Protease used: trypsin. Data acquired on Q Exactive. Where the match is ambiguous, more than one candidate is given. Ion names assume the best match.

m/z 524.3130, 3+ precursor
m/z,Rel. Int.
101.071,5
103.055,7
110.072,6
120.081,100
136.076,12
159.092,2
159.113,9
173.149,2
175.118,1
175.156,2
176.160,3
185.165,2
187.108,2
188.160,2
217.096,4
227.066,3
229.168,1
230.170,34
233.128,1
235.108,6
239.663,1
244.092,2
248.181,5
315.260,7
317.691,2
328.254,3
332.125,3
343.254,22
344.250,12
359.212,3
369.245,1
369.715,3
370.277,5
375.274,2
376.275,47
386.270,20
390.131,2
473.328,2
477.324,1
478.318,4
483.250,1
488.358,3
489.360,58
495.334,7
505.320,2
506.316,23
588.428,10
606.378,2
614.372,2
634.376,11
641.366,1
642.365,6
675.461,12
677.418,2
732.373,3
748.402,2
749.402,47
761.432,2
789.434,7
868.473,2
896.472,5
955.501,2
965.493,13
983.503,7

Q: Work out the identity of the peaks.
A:
y1+ +K[TMT6plex]: 376.275
y2+ +L: 489.360
y3+ +V: 588.428
y4+ +S: 675.461
b1+ +[TMT6plex]-L: 343.254
b2+ +Y: 506.316
b3+ +Q: 634.376
b4+ +D: 749.402
b5+ +F: 896.472
b6+ +S: 983.503
b4-NH3+: 732.373
b6-H2O+: 965.493
a1+: 315.260
a2+: 478.318
a3+: 606.378
a5+: 868.473
internal-SV-CO: 159.113
internal-SV: 187.108
internal-FS-H2O: 217.096
internal-FS: 235.108
internal-QD: 244.092
imm(Q): 101.071
imm(F): 120.081
imm(Y): 136.076
intact tag: 230.170

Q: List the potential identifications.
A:
#1 [TMT6plex]-LYQDFSVLK[TMT6plex] | very high

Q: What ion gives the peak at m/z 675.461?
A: The peak at m/z 675.461 belongs to y4+, i.e. the last 4 residues (SVLK), charge 1+.

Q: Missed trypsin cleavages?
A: None present.

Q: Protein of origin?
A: Factor XIIa inhibitor (P50448), residues 127 to 135; the same sequence is also encoded elsewhere (other genes: 1).